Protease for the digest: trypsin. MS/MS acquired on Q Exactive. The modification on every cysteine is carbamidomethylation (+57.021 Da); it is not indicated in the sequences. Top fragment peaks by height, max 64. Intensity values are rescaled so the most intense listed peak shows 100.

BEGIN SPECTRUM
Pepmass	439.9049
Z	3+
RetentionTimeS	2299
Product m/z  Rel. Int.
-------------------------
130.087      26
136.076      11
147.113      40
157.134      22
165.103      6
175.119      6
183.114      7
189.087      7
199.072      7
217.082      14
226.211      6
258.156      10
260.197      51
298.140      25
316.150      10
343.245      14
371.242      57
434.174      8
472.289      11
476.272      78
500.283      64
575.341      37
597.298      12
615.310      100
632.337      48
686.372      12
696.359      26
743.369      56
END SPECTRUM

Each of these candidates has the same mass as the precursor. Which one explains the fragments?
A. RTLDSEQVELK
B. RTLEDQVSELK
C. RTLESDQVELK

Answer: B, RTLEDQVSELK. The number of matched b and y ions is 4 for A, 9 for B and 5 for C.

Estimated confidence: 0.99
Labelled peaks: y_1-NH3 (130.087) | y_1 (147.113) | SE-CO internal (189.087) | SE-H2O internal (199.072) | SE internal (217.082) | b_2 (258.156) | y_2 (260.197) | VSE-H2O internal (298.140) | VSE internal (316.150) | a_3 (343.245) | b_3 (371.242) | a_4 (472.289) | y_4 (476.272) | b_4 (500.283) | y_5 (575.341) | b_5-H2O (597.298) | b_5 (615.310) | y_6-NH3 (686.372) | b_6 (743.369)